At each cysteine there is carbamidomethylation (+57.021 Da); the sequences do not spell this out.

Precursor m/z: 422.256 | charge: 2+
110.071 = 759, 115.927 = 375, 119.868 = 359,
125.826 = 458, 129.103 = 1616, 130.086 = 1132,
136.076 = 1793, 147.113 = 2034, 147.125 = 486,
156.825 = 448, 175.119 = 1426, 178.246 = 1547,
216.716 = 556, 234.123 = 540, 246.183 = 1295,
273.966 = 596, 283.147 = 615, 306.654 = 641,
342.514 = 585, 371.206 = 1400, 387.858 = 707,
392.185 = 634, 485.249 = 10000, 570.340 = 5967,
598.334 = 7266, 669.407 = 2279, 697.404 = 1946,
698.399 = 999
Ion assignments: 485.25 b4, 598.33 b5, 570.34 a5, 669.41 a6, 147.11 y1, 697.40 b6, 129.10 y1-H2O, 371.21 b3, 246.18 y2, 130.09 y1-NH3, 234.12 b4-H2O++
Possible peptides:
- RVDNIVK (prob. 0.95)
PTMs: none | Calculated mass: 842.4974 Da | Backbone bonds with an ion: 4 of 6 | Order taken from the database: R1-D3

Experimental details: The analysed material came from Caenorhabditis elegans. The peptides come from proteins digested with trypsin. Mass spectrometer Orbitrap Fusion Lumos, fragmentation HCD.